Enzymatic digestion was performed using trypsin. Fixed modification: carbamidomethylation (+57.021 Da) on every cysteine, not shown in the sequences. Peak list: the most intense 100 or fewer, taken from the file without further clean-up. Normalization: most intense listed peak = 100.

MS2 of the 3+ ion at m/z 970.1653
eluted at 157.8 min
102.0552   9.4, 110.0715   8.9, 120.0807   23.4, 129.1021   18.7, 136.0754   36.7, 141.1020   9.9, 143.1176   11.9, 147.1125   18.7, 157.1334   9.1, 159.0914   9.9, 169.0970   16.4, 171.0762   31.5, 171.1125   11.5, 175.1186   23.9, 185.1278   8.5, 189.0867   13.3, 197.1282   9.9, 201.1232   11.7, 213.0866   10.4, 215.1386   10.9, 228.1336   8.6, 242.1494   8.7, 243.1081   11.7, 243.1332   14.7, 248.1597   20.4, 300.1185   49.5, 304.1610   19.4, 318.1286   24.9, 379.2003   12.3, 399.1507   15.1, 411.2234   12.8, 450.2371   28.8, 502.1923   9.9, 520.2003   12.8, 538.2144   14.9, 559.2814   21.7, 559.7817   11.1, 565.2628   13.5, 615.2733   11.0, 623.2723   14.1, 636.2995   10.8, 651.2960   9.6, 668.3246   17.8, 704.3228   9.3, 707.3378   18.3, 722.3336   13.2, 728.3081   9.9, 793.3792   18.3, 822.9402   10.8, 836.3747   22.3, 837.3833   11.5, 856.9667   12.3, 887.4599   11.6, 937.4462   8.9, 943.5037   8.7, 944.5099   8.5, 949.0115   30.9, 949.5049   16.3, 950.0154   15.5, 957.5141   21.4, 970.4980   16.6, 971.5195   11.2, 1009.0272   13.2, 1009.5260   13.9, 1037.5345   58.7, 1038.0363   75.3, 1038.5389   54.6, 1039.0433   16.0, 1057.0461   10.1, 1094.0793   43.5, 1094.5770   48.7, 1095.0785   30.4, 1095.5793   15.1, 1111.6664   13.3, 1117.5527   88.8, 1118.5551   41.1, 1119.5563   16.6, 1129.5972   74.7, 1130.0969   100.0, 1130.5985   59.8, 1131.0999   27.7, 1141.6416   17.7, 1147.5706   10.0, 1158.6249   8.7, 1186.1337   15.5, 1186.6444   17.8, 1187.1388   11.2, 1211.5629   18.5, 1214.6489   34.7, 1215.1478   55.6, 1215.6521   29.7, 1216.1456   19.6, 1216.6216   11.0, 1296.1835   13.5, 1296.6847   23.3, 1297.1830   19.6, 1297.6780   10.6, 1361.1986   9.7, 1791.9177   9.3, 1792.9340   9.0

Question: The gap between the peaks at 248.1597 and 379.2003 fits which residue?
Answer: Gap: 131.0406 | Match: methionine (M) | Residue mass: 131.0405

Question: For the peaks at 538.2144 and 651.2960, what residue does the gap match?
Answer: The two peaks differ by 113.0816; this matches leucine or isoleucine (L/I), residue mass 113.0841.

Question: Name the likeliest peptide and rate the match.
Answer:
* STEYGIALGMIETRGLVPAIEAADAMTK, almost certain

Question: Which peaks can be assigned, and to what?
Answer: y22++ iso1 1130.0969, y11 1117.5527, y20++ iso1 1038.0363, y22++ 1129.5972, y22++ iso2 1130.5985, y20++ 1037.5345, y24++ iso1 1215.1478, y20++ iso2 1038.5389, b3-H2O 300.1185, y21++ iso1 1094.5770, y21++ 1094.0793, y11 iso1 1118.5551, imm Y 136.0754, y24++ 1214.6489, b2-H2O 171.0762, y21++ iso2 1095.0785, y24++ iso2 1215.6521, y4 450.2371, y22++ iso3 1131.0999, b3 318.1286, y25++ iso1 1296.6847, y8 836.3747, y11++ 559.2814, y2 248.1597, y24++ iso3 1216.1456, y25++ iso2 1297.1830, y1-H2O 129.1021, y1 147.1125, y7 707.3378, y23++ iso1 1186.6444, y11 iso2 1119.5563, PA internal 169.0970, y20++ iso3 1039.0433, y23++ 1186.1337, y21++ iso3 1095.5793, b5 538.2144, IE internal 243.1332, y19++ iso1 1009.5260, y25++ 1296.1835, y5 565.2628, b2 189.0867, b7 722.3336, y19++ 1009.0272, b5-H2O 520.2003, PAIE internal 411.2234, y3 379.2003, GI-CO internal 143.1176, b17-H2O++ 887.4599, y8 iso1 837.3833, GI internal 171.1125, y23++ iso2 1187.1388, y11++ iso1 559.7817, y12 1216.6216, IE-CO internal 215.1386, y6 636.2995, y25++ iso3 1297.6780, PA-CO internal 141.1020, VP internal 197.1282, b6 651.2960, imm E 102.0552, b17 1791.9177, b7-H2O 704.3228, IA-CO internal 157.1334, b17 iso1 1792.9340, y18++ 943.5037, GIA internal 242.1494, IA internal 185.1278

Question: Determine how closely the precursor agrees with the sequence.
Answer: The theoretical value, m/z 970.1647, yields a relative error of +0.6 ppm.